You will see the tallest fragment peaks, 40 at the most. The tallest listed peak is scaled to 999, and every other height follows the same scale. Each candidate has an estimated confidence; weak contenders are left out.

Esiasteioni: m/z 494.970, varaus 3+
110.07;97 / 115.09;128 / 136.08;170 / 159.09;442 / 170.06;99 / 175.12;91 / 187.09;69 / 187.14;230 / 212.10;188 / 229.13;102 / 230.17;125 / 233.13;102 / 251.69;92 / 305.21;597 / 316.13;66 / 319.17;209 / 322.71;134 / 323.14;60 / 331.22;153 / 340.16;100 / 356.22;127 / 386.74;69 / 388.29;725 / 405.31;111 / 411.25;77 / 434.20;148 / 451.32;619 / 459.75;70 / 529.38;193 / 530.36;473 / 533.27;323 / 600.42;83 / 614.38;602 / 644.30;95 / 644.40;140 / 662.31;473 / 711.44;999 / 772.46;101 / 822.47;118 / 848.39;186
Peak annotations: 711.44 -> y3; 451.32 -> y1; 614.38 -> y2; 305.21 -> intact tag; 530.36 -> b2; 212.10 -> PN internal; 136.08 -> imm(Y); 644.40 -> b3; 322.71 -> b3^2; 356.22 -> y3^2; 822.47 -> y4-17; 405.31 -> a1; 772.46 -> b4; 340.16 -> PNQ internal; 386.74 -> b4^2
Peptide call: K[+304.2071]PNQPYK[+304.2071] (confidence 0.70)

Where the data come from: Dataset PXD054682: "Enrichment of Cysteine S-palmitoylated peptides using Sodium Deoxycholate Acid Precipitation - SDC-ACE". Species listed for the study: Acyrthosiphon pisum and Mus musculus. Recorded for this sample: material: tissue membrane protein fraction (pooled TMT mix of six tissues); tmt channels: kidney, heart, brain, liver, brown adipose tissue, white adipose tissue (2 replicates each), tissue mixture; extract: SDC-ACE enriched de-palmitoylated peptides; method: TMTpro labelling, high pH RP fractionation, Orbitrap Exploris 480, HCD; fraction: high pH fraction 05. Digested with trypsin. The technique used to fragment the peptides was HCD.